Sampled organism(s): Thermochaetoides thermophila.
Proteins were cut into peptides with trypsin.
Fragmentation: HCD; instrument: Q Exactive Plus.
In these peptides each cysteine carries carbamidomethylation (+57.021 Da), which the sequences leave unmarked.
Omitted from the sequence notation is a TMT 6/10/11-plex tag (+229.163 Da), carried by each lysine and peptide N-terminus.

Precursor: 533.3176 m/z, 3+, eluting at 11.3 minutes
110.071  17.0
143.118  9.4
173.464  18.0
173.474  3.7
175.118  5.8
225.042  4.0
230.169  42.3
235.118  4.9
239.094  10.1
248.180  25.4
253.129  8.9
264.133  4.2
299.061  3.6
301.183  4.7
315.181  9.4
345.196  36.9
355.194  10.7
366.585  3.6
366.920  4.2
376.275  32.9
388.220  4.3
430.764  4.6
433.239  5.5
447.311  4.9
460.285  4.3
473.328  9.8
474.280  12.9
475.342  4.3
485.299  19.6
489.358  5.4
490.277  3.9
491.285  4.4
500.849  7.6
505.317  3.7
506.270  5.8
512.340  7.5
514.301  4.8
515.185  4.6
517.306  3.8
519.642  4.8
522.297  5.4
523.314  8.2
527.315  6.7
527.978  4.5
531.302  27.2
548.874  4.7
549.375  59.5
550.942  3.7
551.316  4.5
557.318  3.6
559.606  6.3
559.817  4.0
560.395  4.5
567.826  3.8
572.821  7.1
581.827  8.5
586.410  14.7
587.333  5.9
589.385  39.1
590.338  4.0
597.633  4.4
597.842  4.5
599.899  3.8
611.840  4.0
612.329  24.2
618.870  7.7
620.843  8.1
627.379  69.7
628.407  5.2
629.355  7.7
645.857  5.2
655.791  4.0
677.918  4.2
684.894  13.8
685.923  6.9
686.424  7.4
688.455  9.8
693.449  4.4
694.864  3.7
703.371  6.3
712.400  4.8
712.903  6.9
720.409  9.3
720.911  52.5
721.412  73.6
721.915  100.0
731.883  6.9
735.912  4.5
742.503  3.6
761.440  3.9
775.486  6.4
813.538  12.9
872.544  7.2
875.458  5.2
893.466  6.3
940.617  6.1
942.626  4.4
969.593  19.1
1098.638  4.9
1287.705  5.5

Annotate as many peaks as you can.
y10²⁺ at 627.379, cleaved tag at 230.169, y4 at 589.385, b1 at 345.196, y1 at 376.275, b3-NH3 at 612.329, y8²⁺ at 485.299, y8 at 969.593, b4-NH3²⁺ at 355.194, y5 at 688.455, b3²⁺ at 315.181, y10-NH3²⁺ at 618.870, b3 at 629.355, y7 at 872.544, precursor-H2O³⁺ at 527.315, y6 at 775.486, b6-NH3 at 893.466, y2 at 475.342, b10²⁺ at 611.840

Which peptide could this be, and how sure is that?
1. DQRPPSVGGVK (confidence 99%)

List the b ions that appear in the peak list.
b1, b3 and b10.

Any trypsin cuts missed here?
Missed cleavages: none.